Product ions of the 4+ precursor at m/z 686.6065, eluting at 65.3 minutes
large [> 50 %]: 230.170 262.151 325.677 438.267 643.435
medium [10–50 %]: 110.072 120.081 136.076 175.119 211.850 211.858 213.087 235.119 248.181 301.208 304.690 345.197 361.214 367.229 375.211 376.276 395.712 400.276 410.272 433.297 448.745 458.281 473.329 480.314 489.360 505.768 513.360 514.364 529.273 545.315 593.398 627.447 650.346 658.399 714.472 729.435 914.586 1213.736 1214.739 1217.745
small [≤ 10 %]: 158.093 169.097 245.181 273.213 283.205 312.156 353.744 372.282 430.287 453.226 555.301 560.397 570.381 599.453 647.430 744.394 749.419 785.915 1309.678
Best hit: [+229.1629]-AHPDVFNVM[+15.9949]LQILDDGRVTDSR
Confidence: confident, 99%
Lower-ranked matches: -
Modifications: a TMT 6/10/11-plex tag on the N-terminus and oxidation on M9
Chemical formula: C115[13C]4H192N33[15N]O38S
Calculated mass: 2742.3962 Da
Mass error: +0.3 ppm
Intensity explained: 43%
Backbone bonds with an ion: 12 of 21
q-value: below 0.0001
Observed mass: 2742.397 Da
Peaks accounted for:
- 110.072: imm(H)
- 120.081: imm(F)
- 158.093: y1-NH3
- 175.119: y1
- 230.170: intact tag
- 262.151: y2
- 273.213: a1
- 301.208: b1
- 312.156: internal-PDV
- 325.677: b4++
- 375.211: b5++
- 395.712: y7++
- 410.272: a2
- 438.267: b2
- 448.745: b6++
- 453.226: y8++
- 505.768: b7++
- 555.301: b8++
- 650.346: b4
- 744.394: y13++
- 749.419: b5
Probably mixed in: [+229.1629]-DLSLAPLGK[+229.1629], charge 2, m/z 686.43; its peaks: y1 376.276, y2 433.297, b2 458.281, b3 545.315, y4 643.435, b4 658.399, y5 714.472, b5 729.435, y7 914.586

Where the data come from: The sample comes from Synechococcus elongatus PCC 7942 = FACHB-805. Sample conditions: strain: PCC 7942; method: TMT labelling, nanoLC-MS/MS Q Exactive HF-X, HCD DDA; mixed conditions: uninduced, 2 h induced, 4 h induced degron system (3 replicates each). Cleaved with trypsin.